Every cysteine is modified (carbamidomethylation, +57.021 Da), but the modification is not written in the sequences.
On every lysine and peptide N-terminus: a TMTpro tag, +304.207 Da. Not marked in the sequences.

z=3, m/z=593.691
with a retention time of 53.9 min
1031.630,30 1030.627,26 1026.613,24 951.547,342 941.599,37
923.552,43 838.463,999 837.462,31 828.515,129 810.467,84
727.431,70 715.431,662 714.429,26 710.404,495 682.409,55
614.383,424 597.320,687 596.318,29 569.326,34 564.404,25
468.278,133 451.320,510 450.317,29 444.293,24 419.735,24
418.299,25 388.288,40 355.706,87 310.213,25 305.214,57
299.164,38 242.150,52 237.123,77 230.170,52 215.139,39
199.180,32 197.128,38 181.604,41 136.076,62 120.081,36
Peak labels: y1+ +K (451.32); y2+ +Y (614.38); y3+ +T (715.43); y4+ +I (828.52); y5+ +L (941.60); b1+ +Y (468.28); b2+ +E (597.32); b3+ +L (710.40); b4+ +Q (838.46); b5+ +L (951.55); a2+ (569.33); a3+ (682.41); a4+ (810.47); a5+ (923.55); IT-H2O internal (197.13); IT internal (215.14); LQ internal (242.15); imm Y (136.08); tag ion (305.21)
First choice: YELQLITYK
P(correct): 99%
Next best: n/a
Mods: only the fixed ones
Share of listed intensity explained: 86%
Bonds covered: 8 of 8
Protein: Plectin (Plec, Q9QXS1)
Species: Mus musculus
Peptide ends: one end was not made by the enzyme
Residues the ladder does not order: none

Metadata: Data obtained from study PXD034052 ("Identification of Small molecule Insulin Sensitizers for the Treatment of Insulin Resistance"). Source organism: Mus musculus. The sample: multiplex: pooled TMTpro-16plex channels of mixed experimental conditions. Peptides were generated by digestion with trypsin. MS/MS on Orbitrap Eclipse, fragmentation by HCD.